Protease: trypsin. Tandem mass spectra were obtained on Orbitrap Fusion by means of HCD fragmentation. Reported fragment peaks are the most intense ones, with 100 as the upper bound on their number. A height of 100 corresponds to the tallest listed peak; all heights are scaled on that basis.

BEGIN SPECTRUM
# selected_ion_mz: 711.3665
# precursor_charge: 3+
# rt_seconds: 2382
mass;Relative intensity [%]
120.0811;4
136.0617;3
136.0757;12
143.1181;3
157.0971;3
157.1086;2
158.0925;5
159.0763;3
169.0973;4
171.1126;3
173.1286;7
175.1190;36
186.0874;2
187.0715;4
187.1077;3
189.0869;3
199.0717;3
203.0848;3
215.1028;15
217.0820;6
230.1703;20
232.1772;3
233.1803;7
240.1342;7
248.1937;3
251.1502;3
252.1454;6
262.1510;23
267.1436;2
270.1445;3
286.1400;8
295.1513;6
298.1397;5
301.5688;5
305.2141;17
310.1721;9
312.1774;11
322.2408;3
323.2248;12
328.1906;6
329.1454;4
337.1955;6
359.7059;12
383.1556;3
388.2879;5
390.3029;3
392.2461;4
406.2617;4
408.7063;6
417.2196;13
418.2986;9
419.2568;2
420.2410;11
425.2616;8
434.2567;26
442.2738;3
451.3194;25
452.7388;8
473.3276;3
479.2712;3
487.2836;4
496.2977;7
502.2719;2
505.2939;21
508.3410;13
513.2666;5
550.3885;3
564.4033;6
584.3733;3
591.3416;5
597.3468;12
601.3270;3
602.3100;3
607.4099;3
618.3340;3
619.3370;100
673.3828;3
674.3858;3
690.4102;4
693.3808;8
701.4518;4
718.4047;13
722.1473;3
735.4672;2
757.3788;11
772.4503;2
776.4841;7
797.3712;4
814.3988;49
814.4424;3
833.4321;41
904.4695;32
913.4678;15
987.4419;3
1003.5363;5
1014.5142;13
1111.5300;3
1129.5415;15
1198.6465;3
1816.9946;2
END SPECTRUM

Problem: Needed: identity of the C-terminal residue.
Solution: It is arginine (R).

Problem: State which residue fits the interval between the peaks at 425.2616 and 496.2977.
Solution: Gap of 71.0361 observed, consistent with residue mass 71.0371 for alanine (A).

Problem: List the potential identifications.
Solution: [TMTpro]-EANVDAVDTVGC[Carbamidomethyl]TALHR [0.90]

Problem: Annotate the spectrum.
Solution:
* 175.1190 = y1
* 312.1774 = y2
* 425.2616 = y3
* 496.2977 = y4
* 597.3468 = y5
* 757.3788 = y6
* 814.3988 = y7
* 913.4678 = y8
* 1014.5142 = y9
* 1129.5415 = y10
* 434.2567 = b1
* 505.2939 = b2
* 619.3370 = b3
* 718.4047 = b4
* 833.4321 = b5
* 904.4695 = b6
* 1003.5363 = b7
* 157.1086 = y1-H2O
* 158.0925 = y1-NH3
* 295.1513 = y2-NH3
* 479.2712 = y4-NH3
* 797.3712 = y7-NH3
* 1111.5300 = y10-H2O
* 487.2836 = b2-H2O
* 601.3270 = b3-H2O
* 602.3100 = b3-NH3
* 406.2617 = a1
* 591.3416 = a3
* 690.4102 = a4
* 143.1181 = internal AV-CO
* 157.0971 = internal VG
* 159.0763 = internal DA-CO
* 171.1126 = internal AV
* 186.0874 = internal AN
* 187.0715 = internal DA
* 187.1077 = internal VD-CO
* 189.0869 = internal DT-CO
* 199.0717 = internal DT-H2O
* 215.1028 = internal VD
* 217.0820 = internal DT
* 251.1502 = internal LH
* 286.1400 = internal VDA
* 329.1454 = internal NVD
* 305.2141 = whole tag

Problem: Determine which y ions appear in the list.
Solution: y1, y2, y3, y4, y5, y6, y7, y8, y9 and y10.

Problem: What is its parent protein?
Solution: Uncharacterized protein RGD1561893_predicted (RGD1561893_predicted, A6IP01), residues 711 to 727; it is shared, with other genes numbering 1.